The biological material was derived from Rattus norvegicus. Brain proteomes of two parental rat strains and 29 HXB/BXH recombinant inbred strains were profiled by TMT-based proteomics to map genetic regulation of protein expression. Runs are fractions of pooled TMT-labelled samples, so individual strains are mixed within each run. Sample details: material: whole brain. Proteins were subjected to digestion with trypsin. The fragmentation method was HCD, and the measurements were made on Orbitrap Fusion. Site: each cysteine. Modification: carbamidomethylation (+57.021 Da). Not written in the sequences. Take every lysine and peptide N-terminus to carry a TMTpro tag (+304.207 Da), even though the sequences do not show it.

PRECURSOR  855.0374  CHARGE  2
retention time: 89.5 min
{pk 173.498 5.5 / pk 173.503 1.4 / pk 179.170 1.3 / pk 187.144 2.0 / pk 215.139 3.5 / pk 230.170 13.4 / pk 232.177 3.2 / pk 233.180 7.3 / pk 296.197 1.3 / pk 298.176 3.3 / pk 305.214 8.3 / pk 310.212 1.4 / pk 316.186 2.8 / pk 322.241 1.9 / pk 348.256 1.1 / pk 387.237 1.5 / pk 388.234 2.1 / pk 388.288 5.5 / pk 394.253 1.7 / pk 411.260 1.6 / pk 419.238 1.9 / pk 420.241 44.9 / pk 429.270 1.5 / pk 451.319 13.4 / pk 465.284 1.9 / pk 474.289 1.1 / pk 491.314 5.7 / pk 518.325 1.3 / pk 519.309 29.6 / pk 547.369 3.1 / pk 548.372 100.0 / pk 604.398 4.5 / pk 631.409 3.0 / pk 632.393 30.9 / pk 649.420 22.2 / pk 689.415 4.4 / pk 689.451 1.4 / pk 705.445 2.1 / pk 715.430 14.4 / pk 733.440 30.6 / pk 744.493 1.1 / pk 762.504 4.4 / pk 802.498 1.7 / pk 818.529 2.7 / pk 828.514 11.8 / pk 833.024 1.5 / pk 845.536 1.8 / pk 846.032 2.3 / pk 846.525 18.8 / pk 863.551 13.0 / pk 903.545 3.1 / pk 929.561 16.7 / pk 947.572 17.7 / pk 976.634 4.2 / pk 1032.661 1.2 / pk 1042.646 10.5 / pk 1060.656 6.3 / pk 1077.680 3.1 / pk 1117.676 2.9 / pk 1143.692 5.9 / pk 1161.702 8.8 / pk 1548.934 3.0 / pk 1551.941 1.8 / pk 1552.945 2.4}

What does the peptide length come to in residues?
The peptide has 10 residues.

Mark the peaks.
451.32: y1 +K
548.37: y2 +P
649.42: y3 +T
762.50: y4 +L
863.55: y5 +T
976.63: y6 +I
1077.68: y7 +T
420.24: b1 +D
519.31: b2 +V
632.39: b3 +L
733.44: b4 +T
846.53: b5 +I
947.57: b6 +T
1060.66: b7 +L
1161.70: b8 +T
631.41: y3-H2O
744.49: y4-H2O
845.54: y5-H2O
715.43: b4-H2O
828.51: b5-H2O
929.56: b6-H2O
1042.65: b7-H2O
1143.69: b8-H2O
491.31: a2
604.40: a3
705.45: a4
818.53: a5
1032.66: a7
846.03: precursor-H2O 2+
187.14: int. LT-CO
215.14: int. LT
298.18: int. TIT-H2O
316.19: int. TIT
429.27: int. LTIT
305.21: tag ion

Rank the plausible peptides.
DVLTITLTPK
Chance of being right: 99%
Alternative assignments: none in contention

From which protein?
Ig gamma-2A chain C region (Igg-2a, P20760), residues 124 to 133 (not unique: other genes encoding it, 6).

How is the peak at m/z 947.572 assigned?
That peak, m/z 947.572, is b6: the first 6 residues (DVLTIT), charge 1+.

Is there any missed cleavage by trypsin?
Missed cleavages: none.

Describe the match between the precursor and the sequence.
Using the theoretical m/z of 855.0389, one obtains an error of -1.7 ppm.